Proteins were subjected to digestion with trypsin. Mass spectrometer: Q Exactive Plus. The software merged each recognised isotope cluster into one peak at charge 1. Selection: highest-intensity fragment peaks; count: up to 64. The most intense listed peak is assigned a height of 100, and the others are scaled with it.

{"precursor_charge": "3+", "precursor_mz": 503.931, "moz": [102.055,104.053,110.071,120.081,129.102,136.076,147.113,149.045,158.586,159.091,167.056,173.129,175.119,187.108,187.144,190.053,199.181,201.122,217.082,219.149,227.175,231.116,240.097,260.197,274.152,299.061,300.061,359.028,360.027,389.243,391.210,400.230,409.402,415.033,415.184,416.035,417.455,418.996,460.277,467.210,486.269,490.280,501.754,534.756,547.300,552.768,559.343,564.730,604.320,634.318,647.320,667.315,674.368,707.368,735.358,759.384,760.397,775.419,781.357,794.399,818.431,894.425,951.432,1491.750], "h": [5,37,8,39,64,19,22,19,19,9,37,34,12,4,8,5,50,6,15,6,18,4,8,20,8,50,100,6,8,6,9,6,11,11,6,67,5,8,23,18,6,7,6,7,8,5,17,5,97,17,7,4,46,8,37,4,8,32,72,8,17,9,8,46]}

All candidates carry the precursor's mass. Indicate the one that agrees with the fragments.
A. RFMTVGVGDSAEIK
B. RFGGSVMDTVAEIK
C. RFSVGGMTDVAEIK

Best fit: C
Match counts for b and y ions: 6 for A, 9 for B and 14 for C.

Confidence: 0.99
Labelled peaks:
E immonium 102.055
M immonium 104.053
F immonium 120.081
y(1)-H2O 129.102
y(1) 147.113
y(2) 260.197
b(5)++ 274.152
y(3) 389.243
b(3) 391.210
internal DVAE 415.184
y(4) 460.277
b(9)-H2O++ 467.210
b(4) 490.280
y(10)-H2O++ 501.754
b(5) 547.300
b(11)-NH3++ 552.768
y(5) 559.343
b(6) 604.320
y(6) 674.368
a(7) 707.368
b(7) 735.358
y(7) 775.419
b(9) 951.432